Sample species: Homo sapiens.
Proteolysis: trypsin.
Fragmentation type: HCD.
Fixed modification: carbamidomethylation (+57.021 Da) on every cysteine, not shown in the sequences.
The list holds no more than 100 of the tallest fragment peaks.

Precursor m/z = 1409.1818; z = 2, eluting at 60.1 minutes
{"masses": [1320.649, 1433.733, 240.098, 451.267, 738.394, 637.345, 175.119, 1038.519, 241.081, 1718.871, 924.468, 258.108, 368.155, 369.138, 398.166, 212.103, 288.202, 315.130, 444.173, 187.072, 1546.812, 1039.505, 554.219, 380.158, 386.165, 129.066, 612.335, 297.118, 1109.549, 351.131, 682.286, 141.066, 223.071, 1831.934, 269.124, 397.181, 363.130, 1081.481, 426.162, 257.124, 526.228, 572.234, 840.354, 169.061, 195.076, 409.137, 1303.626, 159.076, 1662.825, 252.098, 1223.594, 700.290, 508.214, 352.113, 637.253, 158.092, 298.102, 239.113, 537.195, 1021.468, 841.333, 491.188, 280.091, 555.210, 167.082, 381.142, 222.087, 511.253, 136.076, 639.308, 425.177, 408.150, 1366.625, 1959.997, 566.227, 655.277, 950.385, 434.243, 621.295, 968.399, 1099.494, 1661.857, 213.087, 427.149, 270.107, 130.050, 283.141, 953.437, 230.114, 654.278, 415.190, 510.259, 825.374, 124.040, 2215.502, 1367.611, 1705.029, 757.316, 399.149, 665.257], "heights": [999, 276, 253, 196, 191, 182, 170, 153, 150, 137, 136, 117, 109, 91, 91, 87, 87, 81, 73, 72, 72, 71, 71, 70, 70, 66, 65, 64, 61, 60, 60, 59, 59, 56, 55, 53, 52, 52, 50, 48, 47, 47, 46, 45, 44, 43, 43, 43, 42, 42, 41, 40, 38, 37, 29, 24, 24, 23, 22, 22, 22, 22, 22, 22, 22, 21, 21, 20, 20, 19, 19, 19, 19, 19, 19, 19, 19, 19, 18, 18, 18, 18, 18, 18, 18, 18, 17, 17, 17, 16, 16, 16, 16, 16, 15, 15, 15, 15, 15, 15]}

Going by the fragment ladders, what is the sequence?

The precursor m/z of 1409.1818 at charge 2+ translates to a neutral mass of 2816.349 Da.

y series from the C-terminal end, starting value H2O + H+ (19.018):
y1 175.119: +156.101 = R
y2 288.202: +113.083 = L/I
y3 451.267: +163.065 = Y
y4 637.345: +186.078 = W
y5 738.394: +101.049 = T
y6 924.468: +186.074 = W
y7 1038.519: +114.051 = N
y8 1109.549: +71.030 = A
y9 1223.594: +114.045 = N
y10 1320.649: +97.055 = P
y11 1433.733: +113.084 = L/I
y12 1546.812: +113.079 = L/I
y13 1661.857: +115.045 = D
y14 1718.871: +57.014 = G
y16 1959.997: +241.126 = a mass that would fit L/I + Q
Last y ion to MH+: 857.36 = a gap, not read here

b ions in order from the N-terminus, measured from a proton (1.007):
b? 187.072: +186.065 = a mass that would fit W, or A + D, or E + G
b? 315.130: +128.058 = Q
b? 444.173: +129.043 = E
b? 572.234: +128.061 = Q
b? 700.290: +128.056 = Q
b? 757.316: +57.026 = G
b? 1099.494: +342.178 = a mass that would fit R + W

From b 757.316, y 1959.997 and the neutral mass: 101.05 = T

What the steps support is [gap 186.065]QEQQGT[gap 241.126]GDLLPNANWTWYLR; they leave the rest open. Mass does not tell L from I, so L stands for either.

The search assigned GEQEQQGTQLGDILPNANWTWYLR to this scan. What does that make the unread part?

186.065: GE, 186.064 by calculation
241.126: QL, 241.143 by calculation
Calculated mass 2816.352 Da; observed 2816.349 Da.

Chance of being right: 0.98
Matched peaks:
immonium Y 136.076
y1-NH3 158.092
a2 159.076
b2-H2O 169.061
y1 175.119
b2 187.072
int PN 212.103
int TQ 230.114
int EQ-H2O 240.098
int QQ 257.124
int EQ 258.108
int PNA 283.141
y2 288.202
b3-H2O 297.118
b3-NH3 298.102
b3 315.130
int QEQ-H2O 368.155
int QEQ 386.165
int PNAN 397.181
b4-H2O 426.162
b4-NH3 427.149
y3-NH3 434.243
b4 444.173
y3 451.267
b5-H2O 554.219
b5-NH3 555.210
b5 572.234
y4 637.345
b6-H2O 682.286
b6 700.290
y5 738.394
b7 757.316
b8-H2O 840.354
b8-NH3 841.333
y6 924.468
b9-H2O 968.399
y7 1038.519
b10-H2O 1081.481
b10 1099.494
y8 1109.549
y9 1223.594
y10-NH3 1303.626
y10 1320.649
b13-H2O 1366.625
b13-NH3 1367.611
y11 1433.733
y12 1546.812
y13 1661.857
y14 1718.871
y15 1831.934
y16 1959.997